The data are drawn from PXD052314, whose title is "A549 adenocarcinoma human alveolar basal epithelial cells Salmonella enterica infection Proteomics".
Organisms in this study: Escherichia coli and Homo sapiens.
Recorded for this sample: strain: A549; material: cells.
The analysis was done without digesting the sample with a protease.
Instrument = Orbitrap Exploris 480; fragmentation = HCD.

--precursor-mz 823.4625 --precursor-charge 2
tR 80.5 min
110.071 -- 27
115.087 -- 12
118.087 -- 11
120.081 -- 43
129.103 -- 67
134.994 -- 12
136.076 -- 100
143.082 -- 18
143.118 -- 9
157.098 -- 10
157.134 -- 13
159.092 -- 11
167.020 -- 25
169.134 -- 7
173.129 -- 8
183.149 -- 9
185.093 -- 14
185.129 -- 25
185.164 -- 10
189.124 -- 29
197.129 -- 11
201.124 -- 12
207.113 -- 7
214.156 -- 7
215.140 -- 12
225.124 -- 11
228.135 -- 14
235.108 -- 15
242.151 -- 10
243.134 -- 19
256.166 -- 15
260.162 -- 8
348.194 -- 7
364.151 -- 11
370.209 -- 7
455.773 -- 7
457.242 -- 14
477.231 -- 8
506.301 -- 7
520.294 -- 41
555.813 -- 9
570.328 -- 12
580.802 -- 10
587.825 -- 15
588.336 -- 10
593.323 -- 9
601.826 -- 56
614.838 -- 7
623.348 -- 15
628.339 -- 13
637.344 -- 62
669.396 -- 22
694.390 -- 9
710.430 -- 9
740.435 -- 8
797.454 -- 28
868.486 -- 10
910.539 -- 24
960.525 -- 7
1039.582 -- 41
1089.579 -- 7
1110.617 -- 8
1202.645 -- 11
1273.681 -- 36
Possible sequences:
  SPSGKLVQIEYALAAV: 99%
PTMs: none; Theoretical neutral mass: 1644.9087 Da; Precursor error: +1.1 ppm; Explained intensity: 64%; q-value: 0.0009; From protein: Proteasome subunit alpha type-2 (PSMA2, P25787); Observed mass: 1644.910 Da
Ions assigned: {"immonium Y": 136.076, "b12^2": 637.344, "b11^2": 601.826, "b10": 1039.582, "b10^2": 520.294, "b12": 1273.681, "y2": 189.124, "b8": 797.454, "internal AL": 185.129, "b9": 910.539, "b7": 669.396, "internal IE": 243.134, "internal AA": 143.082, "internal ALA": 256.166, "internal YA": 235.108, "internal VQ": 228.135, "b5": 457.242, "b2": 185.093, "internal AL-CO": 157.134, "b12-H2O^2": 628.339, "b6": 570.328, "internal AA-CO": 115.087, "internal IE-CO": 215.140, "y1": 118.087, "internal IE-H2O": 225.124, "internal EYA": 364.151, "b11": 1202.645, "y3-H2O": 242.151, "a2": 157.098, "y3": 260.162, "internal YAL": 348.194, "internal PSGK": 370.209, "internal YA-CO": 207.113, "b9^2": 455.773}